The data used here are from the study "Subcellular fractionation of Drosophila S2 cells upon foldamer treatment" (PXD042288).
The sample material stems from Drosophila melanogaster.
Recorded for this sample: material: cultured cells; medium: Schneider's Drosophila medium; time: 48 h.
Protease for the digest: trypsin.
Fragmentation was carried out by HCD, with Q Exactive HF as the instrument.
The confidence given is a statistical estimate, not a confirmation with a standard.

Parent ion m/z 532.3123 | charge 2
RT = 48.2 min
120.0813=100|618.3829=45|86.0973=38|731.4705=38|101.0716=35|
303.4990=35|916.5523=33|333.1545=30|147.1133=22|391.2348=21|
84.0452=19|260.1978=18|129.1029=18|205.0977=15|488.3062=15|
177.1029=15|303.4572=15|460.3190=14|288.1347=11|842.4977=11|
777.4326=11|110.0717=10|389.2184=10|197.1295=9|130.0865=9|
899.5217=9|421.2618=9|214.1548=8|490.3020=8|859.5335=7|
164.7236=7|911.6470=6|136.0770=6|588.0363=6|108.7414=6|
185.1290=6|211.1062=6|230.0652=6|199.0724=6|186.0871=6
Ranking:
1. FGQLSASLLK | high, 99%
Mods: none
Molecular formula: C49H82N12O14
Share of listed intensity explained: 70%
Cleavages seen: 7 of 9
Neutral mass: 1062.610 Da
Order not shown by the fragments: S5-A6, S7-L8
Matched peaks:
* 147.1133 = y1
* 260.1978 = y2
* 460.3190 = y4
* 618.3829 = y6
* 731.4705 = y7
* 859.5335 = y8
* 916.5523 = y9
* 205.0977 = b2
* 333.1545 = b3
* 129.1029 = y1-H2O
* 130.0865 = y1-NH3
* 842.4977 = y8-NH3
* 421.2618 = y8-H2O++
* 899.5217 = y9-NH3
* 177.1029 = a2
* 186.0871 = internal GQ
* 84.0452 = imm(Q-NH3)
* 86.0973 = imm(L/I)
* 101.0716 = imm(Q)
* 120.0813 = imm(F)